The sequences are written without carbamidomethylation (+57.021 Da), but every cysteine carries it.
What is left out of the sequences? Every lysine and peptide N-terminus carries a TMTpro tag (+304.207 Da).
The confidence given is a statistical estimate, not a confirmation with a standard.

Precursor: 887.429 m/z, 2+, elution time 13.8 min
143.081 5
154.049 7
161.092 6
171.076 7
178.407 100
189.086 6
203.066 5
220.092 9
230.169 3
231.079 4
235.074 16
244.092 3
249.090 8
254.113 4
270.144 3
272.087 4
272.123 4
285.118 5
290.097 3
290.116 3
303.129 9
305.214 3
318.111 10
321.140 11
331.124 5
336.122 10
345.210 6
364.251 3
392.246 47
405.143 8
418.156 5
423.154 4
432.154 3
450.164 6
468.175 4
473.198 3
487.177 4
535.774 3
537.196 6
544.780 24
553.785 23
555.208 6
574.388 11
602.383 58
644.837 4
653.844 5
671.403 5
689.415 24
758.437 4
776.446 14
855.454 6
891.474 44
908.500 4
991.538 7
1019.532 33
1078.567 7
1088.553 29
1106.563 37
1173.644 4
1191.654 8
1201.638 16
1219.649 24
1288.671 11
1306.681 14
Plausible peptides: {"SPISSDQSLSM[Oxidation]TSN": "99%"}
PTMs: oxidation on M11 | Protein: Mediator of RNA polymerase II transcription subunit 1 (MED1, Q15648) | Species: Homo sapiens | Termini: one end was not made by the enzyme | Stretches of unproven order: P2-I3, S13-N14
Ions assigned: [(161.092, "internal TS-CO"), (171.076, "internal TS-H2O"), (189.086, "internal TS"), (203.066, "y2-NH3"), (220.092, "y2"), (231.079, "internal M[Oxidation]T-H2O"), (235.074, "internal SM[Oxidation]"), (244.092, "internal DQ"), (249.090, "internal M[Oxidation]T"), (272.087, "internal SSD-H2O"), (290.097, "internal SSD"), (303.129, "y3-H2O"), (305.214, "tag ion"), (318.111, "internal SM[Oxidation]T-H2O"), (321.140, "y3"), (331.124, "internal SDQ"), (336.122, "internal SM[Oxidation]T"), (364.251, "a1"), (392.246, "b1"), (418.156, "internal SSDQ"), (423.154, "internal SM[Oxidation]TS"), (450.164, "y4-H2O"), (468.175, "y4"), (537.196, "y5-H2O"), (555.208, "y5"), (574.388, "a3"), (602.383, "b3"), (671.403, "b4-H2O"), (689.415, "b4"), (758.437, "b5-H2O"), (776.446, "b5"), (891.474, "b6"), (991.538, "a7"), (1019.532, "b7"), (1078.567, "a8"), (1088.553, "b8-H2O"), (1106.563, "b8"), (1191.654, "a9"), (1201.638, "b9-H2O"), (1219.649, "b9"), (1288.671, "b10-H2O"), (1306.681, "b10")]

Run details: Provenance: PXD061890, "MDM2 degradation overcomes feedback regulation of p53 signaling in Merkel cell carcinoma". The origin of the sample is Homo sapiens. The peptides result from digestion with trypsin. The fragmentation method was HCD, and the measurements were made on Orbitrap Fusion Lumos.